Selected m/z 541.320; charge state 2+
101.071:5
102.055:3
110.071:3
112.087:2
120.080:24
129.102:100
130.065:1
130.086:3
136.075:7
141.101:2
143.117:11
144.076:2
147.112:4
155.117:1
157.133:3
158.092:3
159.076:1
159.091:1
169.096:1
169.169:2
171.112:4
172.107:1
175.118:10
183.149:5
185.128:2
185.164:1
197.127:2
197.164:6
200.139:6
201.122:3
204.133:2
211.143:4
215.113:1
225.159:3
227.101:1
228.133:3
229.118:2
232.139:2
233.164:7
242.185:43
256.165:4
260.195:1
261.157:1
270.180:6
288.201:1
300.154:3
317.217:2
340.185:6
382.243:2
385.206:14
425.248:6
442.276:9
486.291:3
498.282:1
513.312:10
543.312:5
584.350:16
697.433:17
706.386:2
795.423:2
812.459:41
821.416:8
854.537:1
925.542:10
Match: (cam)-VLDLAAPIGR (confidence 85%)
PTMs: carbamidomethylation on the N-terminus | Elemental formula: C48H84N14O14 | Share of listed intensity explained: 72% | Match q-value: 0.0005 | Stretches of unproven order: P7-I8
Annotated peaks: {"y1": 175.12, "y2": 232.14, "y4": 442.28, "y5": 513.31, "y6": 584.35, "y7": 697.43, "y8": 812.46, "y9": 925.54, "b2": 270.18, "b3": 385.21, "y1-17": 158.09, "y2-17": 215.11, "y4-17": 425.25, "a1": 129.10, "a2": 242.19, "int(AP-28)": 141.10, "int(IG-28)": 143.12, "int(LA-28)": 157.13, "int(AP)": 169.10, "int(IG)": 171.11, "int(PI-28)": 183.15, "int(LA)": 185.13, "int(LD-28)": 201.12, "int(PI)": 211.14, "int(LD)": 229.12, "int(LAA)": 256.17, "int(DLA)": 300.15, "Imm-R-17": 112.09}

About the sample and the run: Protein digestion was performed with trypsin. These are HCD spectra acquired on Q Exactive HF.